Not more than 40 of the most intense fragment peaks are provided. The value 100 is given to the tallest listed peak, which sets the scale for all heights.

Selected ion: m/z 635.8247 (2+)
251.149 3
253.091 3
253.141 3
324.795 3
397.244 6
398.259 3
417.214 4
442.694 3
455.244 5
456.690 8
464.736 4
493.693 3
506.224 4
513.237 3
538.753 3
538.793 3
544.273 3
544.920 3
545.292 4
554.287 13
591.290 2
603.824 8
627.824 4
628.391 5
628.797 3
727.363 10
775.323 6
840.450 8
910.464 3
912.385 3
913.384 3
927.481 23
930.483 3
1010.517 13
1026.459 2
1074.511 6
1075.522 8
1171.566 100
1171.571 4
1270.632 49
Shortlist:
#1 VPM[Oxidation]SLNSEHLK (confidence 99%)
Mods: oxidation on M3 | Molecular formula: C54H91N15O18S | Theoretical neutral mass: 1269.6387 Da | Error: -3.0 ppm | Explained intensity: 39% | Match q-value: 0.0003 | Precursor neutral mass: 1269.635 Da | Residues whose order the peaks leave open: N6-H9, L10-K11
Annotated peaks:
| m/z | ion |
|---|---|
| 506.224 | b9++ |
| 544.273 | b5+ |
| 603.824 | precursor-CH4SO++ |
| 727.363 | y6+ |
| 840.450 | y7+ |
| 927.481 | y8+ |
| 1010.517 | y9-CH4SO+ |
| 1074.511 | y9+ |
| 1075.522 | y9+ iso1 |
| 1171.571 | y10+ |
| 1270.632 | precursor+ |

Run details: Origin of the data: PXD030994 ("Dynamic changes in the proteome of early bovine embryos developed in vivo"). Species: Bos taurus. The study follows proteome changes across preimplantation development of bovine embryos produced in vivo in superovulated, inseminated donor cows. Pools of embryos at successive stages (8-12 cell, morula, compact morula, blastocyst in these runs) were compared by label-free spectral counting, with pairwise comparisons between consecutive stages. Experimental condition: strain: Holstein (donor dams); material: pooled embryos; setting: developed in vivo; time: blastocyst. Digestion protease: trypsin. Instrument | timsTOF Pro.